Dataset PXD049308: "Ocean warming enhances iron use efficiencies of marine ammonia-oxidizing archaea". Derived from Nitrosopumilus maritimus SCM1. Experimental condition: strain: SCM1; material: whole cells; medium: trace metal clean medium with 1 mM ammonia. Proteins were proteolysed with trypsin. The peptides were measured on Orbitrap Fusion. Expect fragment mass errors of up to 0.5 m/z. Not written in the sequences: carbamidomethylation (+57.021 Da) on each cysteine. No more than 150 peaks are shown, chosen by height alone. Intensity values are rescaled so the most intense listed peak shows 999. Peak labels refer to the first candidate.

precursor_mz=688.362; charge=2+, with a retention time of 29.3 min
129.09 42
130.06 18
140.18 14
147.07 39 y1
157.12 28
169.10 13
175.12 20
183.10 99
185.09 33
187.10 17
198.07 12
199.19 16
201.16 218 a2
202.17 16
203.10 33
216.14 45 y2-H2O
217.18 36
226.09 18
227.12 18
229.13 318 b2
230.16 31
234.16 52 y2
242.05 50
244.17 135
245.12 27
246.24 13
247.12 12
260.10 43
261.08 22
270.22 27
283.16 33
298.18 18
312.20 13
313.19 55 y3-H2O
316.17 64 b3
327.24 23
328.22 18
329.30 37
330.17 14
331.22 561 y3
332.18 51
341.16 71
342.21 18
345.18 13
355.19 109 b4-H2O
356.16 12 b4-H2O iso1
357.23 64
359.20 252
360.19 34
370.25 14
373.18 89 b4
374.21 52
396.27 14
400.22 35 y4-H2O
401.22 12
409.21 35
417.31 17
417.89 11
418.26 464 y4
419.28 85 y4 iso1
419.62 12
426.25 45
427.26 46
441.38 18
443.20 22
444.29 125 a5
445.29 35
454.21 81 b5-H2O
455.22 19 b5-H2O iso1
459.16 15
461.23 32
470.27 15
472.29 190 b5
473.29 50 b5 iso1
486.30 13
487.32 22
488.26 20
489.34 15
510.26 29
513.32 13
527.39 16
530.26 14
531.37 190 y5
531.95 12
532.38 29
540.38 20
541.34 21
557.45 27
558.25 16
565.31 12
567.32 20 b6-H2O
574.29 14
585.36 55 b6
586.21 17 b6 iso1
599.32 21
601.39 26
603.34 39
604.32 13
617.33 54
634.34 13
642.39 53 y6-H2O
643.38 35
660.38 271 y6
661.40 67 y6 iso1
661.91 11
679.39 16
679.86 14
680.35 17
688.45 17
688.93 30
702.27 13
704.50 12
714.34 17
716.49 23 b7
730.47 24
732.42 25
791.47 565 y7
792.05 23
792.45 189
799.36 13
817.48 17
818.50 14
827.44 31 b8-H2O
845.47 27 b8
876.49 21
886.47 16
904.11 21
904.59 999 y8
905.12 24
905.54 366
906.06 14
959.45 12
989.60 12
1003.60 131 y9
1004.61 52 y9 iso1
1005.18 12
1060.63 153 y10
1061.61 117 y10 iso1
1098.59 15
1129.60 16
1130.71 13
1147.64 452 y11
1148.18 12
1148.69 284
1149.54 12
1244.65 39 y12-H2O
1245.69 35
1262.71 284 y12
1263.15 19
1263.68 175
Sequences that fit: {"IDSGVLMEISPSK": 0.99}
Calculated monoisotopic mass: 1374.7065 Da; Share of listed intensity explained: 61%; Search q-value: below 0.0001; From protein: Exosome complex component Rrp4 (rrp4, A9A5C8); Species: Nitrosopumilus maritimus; Precursor neutral mass: 1374.709 Da; Order not fixed by the main ion series: none